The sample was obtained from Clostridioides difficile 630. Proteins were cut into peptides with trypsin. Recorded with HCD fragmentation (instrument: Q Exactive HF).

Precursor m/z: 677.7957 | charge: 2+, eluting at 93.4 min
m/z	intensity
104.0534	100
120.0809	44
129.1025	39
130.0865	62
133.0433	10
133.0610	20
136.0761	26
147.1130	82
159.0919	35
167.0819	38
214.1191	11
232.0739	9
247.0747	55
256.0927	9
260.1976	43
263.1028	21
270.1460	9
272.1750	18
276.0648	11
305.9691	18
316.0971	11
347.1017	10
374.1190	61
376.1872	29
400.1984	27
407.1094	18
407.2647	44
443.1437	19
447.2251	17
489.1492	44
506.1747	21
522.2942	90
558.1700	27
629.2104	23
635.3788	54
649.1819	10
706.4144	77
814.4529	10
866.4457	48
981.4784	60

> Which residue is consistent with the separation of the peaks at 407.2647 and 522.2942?
Peak-to-peak difference 115.0295; matches aspartate (D), residue mass 115.0269.

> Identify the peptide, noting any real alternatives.
[Gln->pyro-Glu]-QMMDC[Carbamidomethyl]AIDFIK
Confidence in the match: 0.99
Next best: -

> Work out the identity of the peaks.
M immonium at 104.0534 | y4 at 522.2942 | y1 at 147.1130 | y6 at 706.4144 | y1-NH3 at 130.0865 | b3 at 374.1190 | y8 at 981.4784 | MD internal at 247.0747 | y5 at 635.3788 | y7 at 866.4457 | F immonium at 120.0809 | y3 at 407.2647 | b4 at 489.1492 | y2 at 260.1976 | y1-H2O at 129.1025 | IDF internal at 376.1872 | DF internal at 263.1028 | MDC[Carbamidomethyl] internal at 407.1094 | AIDF internal at 447.2251 | DC[Carbamidomethyl] internal at 276.0648 | C(cam) immonium at 133.0433 | DC[Carbamidomethyl]A internal at 347.1017 | b5 at 649.1819 | C[Carbamidomethyl]A internal at 232.0739

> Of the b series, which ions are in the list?
b3, b4 and b5.

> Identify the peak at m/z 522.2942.
The ion at m/z 522.2942 is y4, corresponding to the last 4 residues (DFIK), charge 1+.

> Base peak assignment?
The peak at m/z 104.0534 is the ion M immonium, which here means the immonium ion of methionine.